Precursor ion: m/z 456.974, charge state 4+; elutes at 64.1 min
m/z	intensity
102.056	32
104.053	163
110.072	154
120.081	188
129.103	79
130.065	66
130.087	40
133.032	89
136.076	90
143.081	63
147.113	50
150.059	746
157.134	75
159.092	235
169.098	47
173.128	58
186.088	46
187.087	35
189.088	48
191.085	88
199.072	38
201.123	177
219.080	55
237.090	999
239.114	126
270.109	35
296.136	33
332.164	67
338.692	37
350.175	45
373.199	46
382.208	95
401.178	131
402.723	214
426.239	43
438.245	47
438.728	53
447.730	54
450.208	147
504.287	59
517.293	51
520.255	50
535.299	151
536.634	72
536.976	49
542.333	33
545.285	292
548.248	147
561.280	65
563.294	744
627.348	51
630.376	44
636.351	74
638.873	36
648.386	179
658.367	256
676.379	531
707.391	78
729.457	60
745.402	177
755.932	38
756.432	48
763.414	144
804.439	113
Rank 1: RDEFWDTAPAFEGRK [confident, 99%]
Modifications: none
Elemental formula: C82H117N23O25
Intensity explained: 18%
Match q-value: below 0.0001
Stretches of unproven order: R1-E3, W5-T7, F11-R14
Fragment ions:
| m/z | ion |
|---|---|
| 102.056 | imm. E |
| 120.081 | imm. F |
| 129.103 | y1-H2O |
| 130.087 | y1-NH3 |
| 147.113 | y1 |
| 159.092 | imm. W |
| 401.178 | b3 |
| 402.723 | y7²⁺ |
| 438.245 | y8²⁺ |
| 520.255 | a4 |
| 548.248 | b4 |
| 636.351 | y5 |
| 707.391 | y6 |
| 804.439 | y7 |

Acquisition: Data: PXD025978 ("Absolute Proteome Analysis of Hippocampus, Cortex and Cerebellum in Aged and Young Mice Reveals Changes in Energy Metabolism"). The sample is from Mus musculus. Sample conditions: strain: C57BL/10J; extract: SDS lysate, MED FASP LysC and trypsin digest. Proteins were proteolysed with trypsin. The fragmentation method was HCD, and the measurements were made on Q Exactive HF.